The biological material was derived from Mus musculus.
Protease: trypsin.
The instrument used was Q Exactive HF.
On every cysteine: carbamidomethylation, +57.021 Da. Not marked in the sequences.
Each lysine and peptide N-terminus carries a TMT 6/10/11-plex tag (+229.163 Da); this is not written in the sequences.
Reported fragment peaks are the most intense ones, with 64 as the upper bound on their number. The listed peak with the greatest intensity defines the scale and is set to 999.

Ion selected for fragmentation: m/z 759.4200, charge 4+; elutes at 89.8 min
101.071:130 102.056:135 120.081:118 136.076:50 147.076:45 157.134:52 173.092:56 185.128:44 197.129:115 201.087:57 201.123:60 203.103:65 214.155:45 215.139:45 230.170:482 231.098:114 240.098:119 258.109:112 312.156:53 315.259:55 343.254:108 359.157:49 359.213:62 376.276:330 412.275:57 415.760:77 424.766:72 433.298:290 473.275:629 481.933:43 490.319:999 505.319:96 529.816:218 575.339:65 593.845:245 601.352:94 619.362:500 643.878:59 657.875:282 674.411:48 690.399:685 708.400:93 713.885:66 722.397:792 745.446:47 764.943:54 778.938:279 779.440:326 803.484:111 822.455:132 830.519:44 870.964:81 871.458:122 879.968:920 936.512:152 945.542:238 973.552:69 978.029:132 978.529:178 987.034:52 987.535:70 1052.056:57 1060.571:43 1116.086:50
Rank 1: ENKNLQEEISDLTDQVSLSGK
Certainty: 98%
Formula: C121[13C]12H223N30[15N]3O46; Theoretical neutral mass: 3033.6439 Da; Protein match: Myosin-7B (Myh7b, A2AQP0); Neutral mass: 3033.651 Da; Stretches of unproven order: N2-K3, N4-E7, D14-S19
Ion assignments: immonium Q (101.071), immonium E (102.056), intact tag (230.170), b(1)+ (359.213), y(1)+ (376.276), b(3)++ (415.760), y(2)+ (433.298), b(7)++ (657.875), b(8)-NH3++ (713.885), b(8)++ (722.397), b(9)++ (778.938), b(9)++ isotope (779.440), b(10)++ (822.455), b(3)+ (830.519), b(11)-H2O++ (870.964), b(11)-NH3++ (871.458), b(11)++ (879.968), b(12)++ (936.512), b(13)-H2O++ (978.029), b(13)-NH3++ (978.529), b(13)++ (987.034), b(13)++ isotope (987.535)